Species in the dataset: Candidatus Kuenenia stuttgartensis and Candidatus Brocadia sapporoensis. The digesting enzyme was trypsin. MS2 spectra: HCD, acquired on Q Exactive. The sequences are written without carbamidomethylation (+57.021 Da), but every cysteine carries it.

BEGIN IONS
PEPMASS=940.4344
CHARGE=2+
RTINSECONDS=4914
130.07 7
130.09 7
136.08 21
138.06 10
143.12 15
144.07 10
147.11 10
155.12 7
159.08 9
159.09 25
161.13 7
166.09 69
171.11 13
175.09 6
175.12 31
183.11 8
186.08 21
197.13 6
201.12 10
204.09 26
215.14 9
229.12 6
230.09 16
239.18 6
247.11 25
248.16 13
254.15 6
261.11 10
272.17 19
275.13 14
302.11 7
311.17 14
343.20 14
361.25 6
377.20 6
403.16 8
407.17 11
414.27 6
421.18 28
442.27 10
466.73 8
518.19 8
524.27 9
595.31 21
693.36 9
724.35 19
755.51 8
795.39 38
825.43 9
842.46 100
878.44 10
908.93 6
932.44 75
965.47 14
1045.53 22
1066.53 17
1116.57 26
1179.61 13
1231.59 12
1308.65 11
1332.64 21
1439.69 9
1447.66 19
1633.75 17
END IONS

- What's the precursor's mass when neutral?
  M = (m/z − 1.00728) × 2 = 1878.854 Da.

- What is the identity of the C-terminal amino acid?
  Arginine, written R.

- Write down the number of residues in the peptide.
  The peptide has 16 residues.

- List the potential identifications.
  VM[Oxidation]WDTDAIHAEAFAMR
Estimated confidence: secure
Runners-up: n/a

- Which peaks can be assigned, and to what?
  {"175.12": "y1", "377.20": "y3", "524.27": "y4", "595.31": "y5", "724.35": "y6", "795.39": "y7", "932.44": "y8", "466.73": "y8^2", "1045.53": "y9", "1116.57": "y10", "1231.59": "y11", "1332.64": "y12", "1447.66": "y13", "1633.75": "y14", "247.11": "b2", "183.11": "b2-CH4SO", "518.19": "int WDTD", "159.09": "immonium W"}

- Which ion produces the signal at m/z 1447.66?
  m/z 1447.66 is identified as y13, representing the last 13 residues (DTDAIHAEAFAMR), charge 1+.

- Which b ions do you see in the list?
  b2.

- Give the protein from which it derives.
  Putative outer membrane protein (OMP) (KSMBR1_1628, Q1PZX1, Kuenenia stuttgartiensis), residues 267 to 282 (shared; other genes: 1).